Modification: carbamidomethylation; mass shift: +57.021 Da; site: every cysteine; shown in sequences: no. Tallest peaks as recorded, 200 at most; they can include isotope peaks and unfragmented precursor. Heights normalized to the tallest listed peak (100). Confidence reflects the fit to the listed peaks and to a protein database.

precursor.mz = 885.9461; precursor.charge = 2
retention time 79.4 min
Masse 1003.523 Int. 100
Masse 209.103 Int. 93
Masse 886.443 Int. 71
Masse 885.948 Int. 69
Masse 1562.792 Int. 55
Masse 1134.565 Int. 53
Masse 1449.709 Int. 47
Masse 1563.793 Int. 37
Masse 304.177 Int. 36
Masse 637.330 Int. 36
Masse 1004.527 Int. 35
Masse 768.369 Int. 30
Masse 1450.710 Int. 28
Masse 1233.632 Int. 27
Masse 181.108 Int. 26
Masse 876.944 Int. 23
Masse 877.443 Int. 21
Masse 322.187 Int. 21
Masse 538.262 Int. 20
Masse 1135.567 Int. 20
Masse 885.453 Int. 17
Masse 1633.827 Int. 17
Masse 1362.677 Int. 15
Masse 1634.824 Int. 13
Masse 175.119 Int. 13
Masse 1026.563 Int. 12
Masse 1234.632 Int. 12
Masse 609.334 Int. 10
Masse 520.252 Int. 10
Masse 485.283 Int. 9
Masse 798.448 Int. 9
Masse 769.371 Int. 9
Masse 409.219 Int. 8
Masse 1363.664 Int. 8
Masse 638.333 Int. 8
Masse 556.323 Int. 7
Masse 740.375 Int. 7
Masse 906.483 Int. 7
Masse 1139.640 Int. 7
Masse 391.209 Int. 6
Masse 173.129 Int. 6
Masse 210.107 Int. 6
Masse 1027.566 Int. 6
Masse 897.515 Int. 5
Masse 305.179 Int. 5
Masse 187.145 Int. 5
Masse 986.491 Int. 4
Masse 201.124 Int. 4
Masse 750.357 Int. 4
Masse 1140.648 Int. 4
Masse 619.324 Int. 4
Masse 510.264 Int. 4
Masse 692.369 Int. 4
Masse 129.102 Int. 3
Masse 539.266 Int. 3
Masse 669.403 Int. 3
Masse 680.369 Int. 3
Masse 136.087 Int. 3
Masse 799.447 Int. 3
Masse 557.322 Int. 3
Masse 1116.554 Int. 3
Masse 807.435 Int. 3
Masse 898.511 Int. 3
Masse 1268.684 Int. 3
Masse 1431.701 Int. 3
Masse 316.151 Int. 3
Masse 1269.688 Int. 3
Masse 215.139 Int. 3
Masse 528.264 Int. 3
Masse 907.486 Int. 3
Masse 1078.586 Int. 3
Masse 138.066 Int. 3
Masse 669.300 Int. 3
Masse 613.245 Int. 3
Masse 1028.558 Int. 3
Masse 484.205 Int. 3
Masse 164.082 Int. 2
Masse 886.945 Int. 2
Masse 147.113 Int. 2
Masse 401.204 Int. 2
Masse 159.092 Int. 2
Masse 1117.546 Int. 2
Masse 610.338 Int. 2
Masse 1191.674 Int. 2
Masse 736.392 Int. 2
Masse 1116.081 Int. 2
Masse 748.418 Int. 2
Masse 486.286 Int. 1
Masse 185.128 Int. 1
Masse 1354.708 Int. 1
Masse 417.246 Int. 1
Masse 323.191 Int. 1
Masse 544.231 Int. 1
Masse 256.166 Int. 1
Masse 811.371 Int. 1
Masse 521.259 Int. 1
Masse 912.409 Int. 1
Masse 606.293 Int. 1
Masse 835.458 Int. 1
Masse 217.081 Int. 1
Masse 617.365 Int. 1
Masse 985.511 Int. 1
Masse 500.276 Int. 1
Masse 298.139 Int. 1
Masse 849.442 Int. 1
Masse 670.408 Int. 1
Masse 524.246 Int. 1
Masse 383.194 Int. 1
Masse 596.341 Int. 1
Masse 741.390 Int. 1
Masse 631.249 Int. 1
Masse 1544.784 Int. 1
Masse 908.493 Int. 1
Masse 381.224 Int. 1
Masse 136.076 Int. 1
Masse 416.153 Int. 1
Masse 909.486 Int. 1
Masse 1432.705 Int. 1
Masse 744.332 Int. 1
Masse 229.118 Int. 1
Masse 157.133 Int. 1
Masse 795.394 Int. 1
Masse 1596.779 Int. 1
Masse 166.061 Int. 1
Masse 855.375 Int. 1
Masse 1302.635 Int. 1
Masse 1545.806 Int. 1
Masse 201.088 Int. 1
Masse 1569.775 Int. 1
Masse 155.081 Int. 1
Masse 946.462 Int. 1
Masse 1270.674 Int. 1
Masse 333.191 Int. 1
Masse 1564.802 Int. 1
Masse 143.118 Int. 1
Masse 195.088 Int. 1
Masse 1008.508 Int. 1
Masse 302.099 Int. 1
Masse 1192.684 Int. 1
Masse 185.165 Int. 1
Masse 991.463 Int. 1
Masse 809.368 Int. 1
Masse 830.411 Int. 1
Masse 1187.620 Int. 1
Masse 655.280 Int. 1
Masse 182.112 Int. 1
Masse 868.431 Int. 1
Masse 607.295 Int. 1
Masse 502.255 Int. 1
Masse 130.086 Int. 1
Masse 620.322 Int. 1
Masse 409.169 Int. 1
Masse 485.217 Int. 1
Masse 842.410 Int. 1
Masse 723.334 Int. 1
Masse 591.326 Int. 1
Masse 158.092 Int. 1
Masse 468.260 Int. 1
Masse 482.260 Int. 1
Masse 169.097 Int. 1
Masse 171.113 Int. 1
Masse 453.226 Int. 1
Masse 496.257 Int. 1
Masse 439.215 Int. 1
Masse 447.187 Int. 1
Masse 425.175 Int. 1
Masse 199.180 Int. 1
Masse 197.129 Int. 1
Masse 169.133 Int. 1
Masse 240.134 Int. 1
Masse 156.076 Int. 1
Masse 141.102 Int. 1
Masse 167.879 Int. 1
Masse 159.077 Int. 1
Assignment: HALSEVMPGTMSLLER
Reliability: 99%
Calculated monoisotopic mass: 1769.8804 Da | Share of listed intensity explained: 82% | Backbone bonds with an ion: 11 of 15 | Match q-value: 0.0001 | Measured neutral mass: 1769.878 Da | Order not fixed by the main ion series: P8-G9, T10-M11, S12-L13, L14-E15
Interpreted peaks:
m/z 155.081: internal-PG
m/z 157.133: internal-AL-CO
m/z 158.092: y1-NH3
m/z 159.077: internal-GT
m/z 173.129: internal-LS-CO
m/z 175.119: y1
m/z 181.108: a2
m/z 182.112: a2+i
m/z 185.128: internal-AL
m/z 201.124: internal-LS
m/z 209.103: b2
m/z 210.107: b2+i
m/z 217.081: internal-SE
m/z 229.118: internal-EV
m/z 298.139: internal-SEV-H2O
m/z 304.177: b3-H2O
m/z 305.179: b3-H2O+i
m/z 316.151: internal-SEV
m/z 322.187: b3
m/z 323.191: b3+i
m/z 381.224: a4
m/z 391.209: b4-H2O
m/z 401.204: internal-ALSE
m/z 409.219: b4
m/z 417.246: y3
m/z 447.187: internal-SEVM
m/z 510.264: a5
m/z 520.252: b5-H2O
m/z 521.259: b5-H2O+i
m/z 538.262: b5
m/z 539.266: b5+i
m/z 609.334: a6
m/z 610.338: a6+i
m/z 617.365: y5
m/z 619.324: b6-H2O
m/z 620.322: b6-H2O+i
m/z 637.330: b6
m/z 638.333: b6+i
m/z 740.375: a7
m/z 750.357: b7-H2O
m/z 768.369: b7
m/z 769.371: b7+i
m/z 849.442: y7
m/z 876.944: precursor-H2O^2
m/z 877.443: precursor-H2O^2+i
m/z 885.948: precursor^2
m/z 886.443: precursor^2+i
m/z 886.945: precursor^2+2i
m/z 985.511: y9-H2O
m/z 986.491: y9-NH3
m/z 1003.523: y9
m/z 1004.527: y9+i
m/z 1116.554: y10-H2O
m/z 1134.565: y10
m/z 1135.567: y10+i
m/z 1233.632: y11
m/z 1234.632: y11+i
m/z 1362.677: y12
m/z 1431.701: y13-H2O
m/z 1432.705: y13-H2O+i
m/z 1449.709: y13
m/z 1450.710: y13+i
m/z 1544.784: y14-H2O
m/z 1562.792: y14
m/z 1563.793: y14+i
m/z 1564.802: y14+2i
m/z 1596.779: b15
m/z 1633.827: y15
m/z 1634.824: y15+i

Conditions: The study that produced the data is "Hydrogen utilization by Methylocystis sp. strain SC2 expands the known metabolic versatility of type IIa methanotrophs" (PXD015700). Sample species: Methylocystis hydrogenophila. Sample conditions: strain: SC2; material: cells. enzyme=trypsin. The mass spectrometer used for acquisition was Q Exactive.